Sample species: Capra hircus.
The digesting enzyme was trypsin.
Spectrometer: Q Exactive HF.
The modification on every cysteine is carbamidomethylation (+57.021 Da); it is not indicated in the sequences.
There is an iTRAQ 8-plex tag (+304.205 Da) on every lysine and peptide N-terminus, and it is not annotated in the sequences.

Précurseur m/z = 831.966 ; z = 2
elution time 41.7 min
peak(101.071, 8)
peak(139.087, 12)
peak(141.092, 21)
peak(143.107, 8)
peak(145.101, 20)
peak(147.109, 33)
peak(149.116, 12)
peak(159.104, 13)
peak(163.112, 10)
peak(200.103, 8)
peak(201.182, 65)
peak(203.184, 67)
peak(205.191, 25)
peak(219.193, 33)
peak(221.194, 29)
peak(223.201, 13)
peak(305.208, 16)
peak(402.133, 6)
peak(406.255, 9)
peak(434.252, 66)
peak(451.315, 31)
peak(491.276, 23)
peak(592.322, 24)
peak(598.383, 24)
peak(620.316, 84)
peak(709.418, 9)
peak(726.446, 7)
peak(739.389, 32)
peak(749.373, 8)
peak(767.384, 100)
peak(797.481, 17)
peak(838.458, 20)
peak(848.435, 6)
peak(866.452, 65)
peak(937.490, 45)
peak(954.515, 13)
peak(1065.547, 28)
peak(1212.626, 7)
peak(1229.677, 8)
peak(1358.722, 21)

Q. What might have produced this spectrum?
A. EGEFVAQFK (0.99)

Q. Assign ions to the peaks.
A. 101.071 imm Q, 200.103 int AQ, 305.208 tag ion, 406.255 a1, 434.252 b1, 451.315 y1, 491.276 b2, 592.322 a3, 598.383 y2, 620.316 b3, 709.418 y3-NH3, 726.446 y3, 739.389 a4, 749.373 b4-H2O, 767.384 b4, 797.481 y4, 838.458 a5, 848.435 b5-H2O, 866.452 b5, 937.490 b6, 1065.547 b7, 1212.626 b8, 1229.677 y8

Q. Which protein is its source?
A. Proliferation-associated protein 2G4 (PA2G4, A0A452DZ57), residues 312 to 320 (other genes whose proteins hold it: 1).

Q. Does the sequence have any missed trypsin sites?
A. No, none.

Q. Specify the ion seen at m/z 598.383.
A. m/z 598.383 represents y2, namely the last 2 residues (FK), charge 1+.